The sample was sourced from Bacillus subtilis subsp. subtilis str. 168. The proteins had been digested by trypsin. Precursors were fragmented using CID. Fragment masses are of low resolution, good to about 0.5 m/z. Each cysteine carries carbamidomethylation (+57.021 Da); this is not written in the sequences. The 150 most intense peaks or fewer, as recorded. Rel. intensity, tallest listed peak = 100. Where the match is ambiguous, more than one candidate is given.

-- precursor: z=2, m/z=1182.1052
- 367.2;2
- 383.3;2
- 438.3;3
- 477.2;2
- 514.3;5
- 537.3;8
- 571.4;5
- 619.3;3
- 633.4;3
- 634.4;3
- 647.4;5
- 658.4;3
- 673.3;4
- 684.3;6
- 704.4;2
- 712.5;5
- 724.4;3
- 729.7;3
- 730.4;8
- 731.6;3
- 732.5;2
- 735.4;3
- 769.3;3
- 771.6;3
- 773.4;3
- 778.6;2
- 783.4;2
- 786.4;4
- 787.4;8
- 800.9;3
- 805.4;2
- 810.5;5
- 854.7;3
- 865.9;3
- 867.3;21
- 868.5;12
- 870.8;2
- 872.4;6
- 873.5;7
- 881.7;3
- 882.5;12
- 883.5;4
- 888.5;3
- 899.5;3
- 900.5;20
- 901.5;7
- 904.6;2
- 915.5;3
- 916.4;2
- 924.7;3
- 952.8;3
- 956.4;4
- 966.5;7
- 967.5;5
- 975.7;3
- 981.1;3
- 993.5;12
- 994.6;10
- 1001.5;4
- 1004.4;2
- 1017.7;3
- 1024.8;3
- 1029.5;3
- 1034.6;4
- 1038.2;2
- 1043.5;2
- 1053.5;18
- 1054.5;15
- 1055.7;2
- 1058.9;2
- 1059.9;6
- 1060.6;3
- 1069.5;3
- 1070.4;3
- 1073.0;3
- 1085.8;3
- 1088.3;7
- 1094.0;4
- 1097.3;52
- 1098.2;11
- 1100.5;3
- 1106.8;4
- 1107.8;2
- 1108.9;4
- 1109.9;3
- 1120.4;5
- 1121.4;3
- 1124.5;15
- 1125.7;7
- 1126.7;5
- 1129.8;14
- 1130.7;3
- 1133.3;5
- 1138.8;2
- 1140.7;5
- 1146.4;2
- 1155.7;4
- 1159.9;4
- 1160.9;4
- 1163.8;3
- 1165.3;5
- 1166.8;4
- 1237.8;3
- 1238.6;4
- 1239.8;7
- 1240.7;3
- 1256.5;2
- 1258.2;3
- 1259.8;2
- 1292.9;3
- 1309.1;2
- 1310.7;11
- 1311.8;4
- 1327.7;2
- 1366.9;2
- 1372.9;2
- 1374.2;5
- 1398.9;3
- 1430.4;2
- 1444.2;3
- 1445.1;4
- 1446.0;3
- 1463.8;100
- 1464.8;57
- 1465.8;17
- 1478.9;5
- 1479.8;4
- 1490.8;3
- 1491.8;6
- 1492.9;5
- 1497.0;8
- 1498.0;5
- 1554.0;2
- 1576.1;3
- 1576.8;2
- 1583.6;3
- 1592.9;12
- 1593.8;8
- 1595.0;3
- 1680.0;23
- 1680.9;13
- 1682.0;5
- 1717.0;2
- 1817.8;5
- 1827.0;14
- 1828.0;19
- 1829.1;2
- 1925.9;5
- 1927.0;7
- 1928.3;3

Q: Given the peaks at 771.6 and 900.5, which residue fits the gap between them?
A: The gap is 128.9, which matches glutamate (E), residue mass 129.0.

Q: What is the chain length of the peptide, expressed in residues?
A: It contains 23 residues.

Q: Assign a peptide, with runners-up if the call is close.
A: GIPAVVFSEPELASVGYTEAQAK (0.99)

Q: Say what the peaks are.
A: 438.3: b5, 537.3: b6, 647.4: y6, 771.6: b8, 810.5: y7, 867.3: y8, 868.5: y8 isotope, 882.5: b9-H2O, 883.5: b9-H2O isotope, 900.5: b9, 901.5: b9 isotope, 966.5: y9, 967.5: y9 isotope, 1053.5: y10, 1054.5: y10 isotope, 1097.3: y21++, 1124.5: y11, 1125.7: y11 isotope, 1239.8: b12, 1240.7: b12 isotope, 1310.7: b13, 1311.8: b13 isotope, 1463.8: y14, 1464.8: y14 isotope, 1478.9: b15-H2O, 1479.8: b15-H2O isotope, 1592.9: y15, 1593.8: y15 isotope, 1680.0: y16, 1680.9: y16 isotope, 1717.0: b17, 1827.0: y17, 1828.0: y17 isotope, 1925.9: y18

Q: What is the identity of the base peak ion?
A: m/z 1463.8 represents y14, namely the last 14 residues (PELASVGYTEAQAK), charge 1+.

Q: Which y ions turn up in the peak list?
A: y6, y7, y8, y9, y10, y11, y14, y15, y16, y17, y18 and y21.

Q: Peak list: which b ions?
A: b5, b6, b8, b9, b12, b13 and b17.